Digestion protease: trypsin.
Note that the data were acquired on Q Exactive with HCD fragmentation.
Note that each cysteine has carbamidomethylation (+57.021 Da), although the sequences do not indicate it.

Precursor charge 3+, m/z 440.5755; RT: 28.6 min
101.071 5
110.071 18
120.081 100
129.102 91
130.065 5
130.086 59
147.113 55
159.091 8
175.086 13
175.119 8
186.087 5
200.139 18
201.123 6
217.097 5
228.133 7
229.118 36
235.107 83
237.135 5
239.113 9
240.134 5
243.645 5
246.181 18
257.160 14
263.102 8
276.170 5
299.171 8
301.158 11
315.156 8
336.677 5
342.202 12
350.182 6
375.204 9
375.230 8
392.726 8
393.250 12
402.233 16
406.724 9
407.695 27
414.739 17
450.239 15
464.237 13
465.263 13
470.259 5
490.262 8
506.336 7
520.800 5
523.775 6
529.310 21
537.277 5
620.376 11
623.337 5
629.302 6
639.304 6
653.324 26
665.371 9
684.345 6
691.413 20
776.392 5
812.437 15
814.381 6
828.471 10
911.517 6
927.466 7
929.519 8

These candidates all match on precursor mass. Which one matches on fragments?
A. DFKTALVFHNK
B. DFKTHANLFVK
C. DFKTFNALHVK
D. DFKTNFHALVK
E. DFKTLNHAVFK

Answer: B (DFKTHANLFVK).

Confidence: 99%
Ion assignments:
110.07: imm H
120.08: imm F
129.10: y(1)-18
130.09: y(1)-17
147.11: y(1)
186.09: int. AN
200.14: int. NL-28
228.13: int. NL
235.11: a(2)
239.11: int. TH
246.18: y(2)
263.10: b(2)
276.17: int. FK
299.17: int. ANL
315.16: b(5)^2
375.20: int. NLF
393.25: y(3)
402.23: y(10)^3
407.70: b(7)^2
414.74: y(7)^2
464.24: b(8)^2
465.26: y(8)^2
506.34: y(4)
520.80: y(9)-17^2
529.31: y(9)^2
620.38: y(5)
629.30: b(5)
691.41: y(6)
814.38: b(7)
828.47: y(7)
927.47: b(8)
929.52: y(8)